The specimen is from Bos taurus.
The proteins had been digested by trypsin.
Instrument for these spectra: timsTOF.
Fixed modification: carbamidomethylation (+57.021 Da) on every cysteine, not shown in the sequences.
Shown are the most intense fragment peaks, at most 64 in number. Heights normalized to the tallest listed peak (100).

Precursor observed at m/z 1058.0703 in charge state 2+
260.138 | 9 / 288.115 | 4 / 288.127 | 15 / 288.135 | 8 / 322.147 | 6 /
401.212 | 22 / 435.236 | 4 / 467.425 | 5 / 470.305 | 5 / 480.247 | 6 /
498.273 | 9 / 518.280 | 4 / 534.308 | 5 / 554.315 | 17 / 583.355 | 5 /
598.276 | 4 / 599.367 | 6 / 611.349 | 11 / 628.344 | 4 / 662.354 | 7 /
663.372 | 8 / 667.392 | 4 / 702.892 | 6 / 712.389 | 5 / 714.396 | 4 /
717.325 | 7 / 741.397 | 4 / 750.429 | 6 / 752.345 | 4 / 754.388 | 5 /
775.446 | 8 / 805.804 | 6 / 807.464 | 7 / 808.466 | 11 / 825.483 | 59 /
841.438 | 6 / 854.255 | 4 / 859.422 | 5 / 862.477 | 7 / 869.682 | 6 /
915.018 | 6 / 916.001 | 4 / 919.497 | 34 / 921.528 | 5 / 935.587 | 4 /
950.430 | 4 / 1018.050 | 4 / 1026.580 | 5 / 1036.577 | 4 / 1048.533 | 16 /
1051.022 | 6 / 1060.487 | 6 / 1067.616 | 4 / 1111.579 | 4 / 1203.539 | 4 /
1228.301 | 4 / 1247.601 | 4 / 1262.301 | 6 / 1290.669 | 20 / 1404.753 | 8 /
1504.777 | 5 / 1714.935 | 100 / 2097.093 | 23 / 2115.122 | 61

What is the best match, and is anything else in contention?
TWLPITIEIEGSLQVLM(ox)R
Reliability: 0.99

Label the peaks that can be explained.
- a2, 260.138
- b2, 288.135
- y2, 322.147
- b3, 401.212
- y3, 435.236
- y4-CH4SO, 470.305
- b4, 498.273
- y4, 534.308
- internal PITIE, 554.315
- a5, 583.355
- b5, 611.349
- y5, 662.354
- b6, 712.389
- y6, 775.446
- b7-H2O, 807.464
- b7, 825.483
- y7, 862.477
- y8, 919.497
- y9, 1048.533
- b9, 1067.616
- y11, 1290.669
- y13, 1504.777
- y15, 1714.935